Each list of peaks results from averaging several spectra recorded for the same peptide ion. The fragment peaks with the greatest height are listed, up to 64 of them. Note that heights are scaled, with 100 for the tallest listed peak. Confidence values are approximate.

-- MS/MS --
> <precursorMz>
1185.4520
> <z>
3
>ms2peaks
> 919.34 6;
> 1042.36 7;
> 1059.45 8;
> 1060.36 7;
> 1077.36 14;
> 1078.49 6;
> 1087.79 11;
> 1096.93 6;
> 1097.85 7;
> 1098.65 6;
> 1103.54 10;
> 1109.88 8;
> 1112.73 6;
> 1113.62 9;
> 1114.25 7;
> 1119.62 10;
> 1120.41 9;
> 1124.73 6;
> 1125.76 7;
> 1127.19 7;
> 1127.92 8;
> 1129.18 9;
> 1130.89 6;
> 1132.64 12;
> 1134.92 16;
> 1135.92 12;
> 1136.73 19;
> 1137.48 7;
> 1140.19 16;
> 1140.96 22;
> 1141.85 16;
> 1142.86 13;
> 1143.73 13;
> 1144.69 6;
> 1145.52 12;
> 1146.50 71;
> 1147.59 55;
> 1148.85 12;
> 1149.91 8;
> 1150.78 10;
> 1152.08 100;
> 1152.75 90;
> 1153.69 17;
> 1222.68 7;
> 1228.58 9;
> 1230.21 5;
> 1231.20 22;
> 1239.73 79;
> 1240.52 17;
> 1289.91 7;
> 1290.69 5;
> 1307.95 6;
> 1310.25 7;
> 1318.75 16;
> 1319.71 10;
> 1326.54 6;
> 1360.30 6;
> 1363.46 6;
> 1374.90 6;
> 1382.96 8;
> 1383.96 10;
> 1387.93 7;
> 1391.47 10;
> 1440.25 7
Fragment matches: 1363.46: y_12, 1239.73: y_22++, 1318.75: y_24++, 1382.96: y_25++, 1440.25: y_26++, 919.34: b_8, 1077.36: b_10, 1140.19: b_21++, 1145.52: y_10-NH3, 1059.45: b_10-H2O, 1146.50: y_20-H2O++ or a_11, 1078.49: b_10 isotope
Peptide call: SSNEEENEGTPADNEDENDDSNNSNNSNQEQK (confidence 60%)

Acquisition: Source organism: Plasmodium falciparum. Acquired with CID fragmentation. Fragment m/z values are accurate only to about 0.5.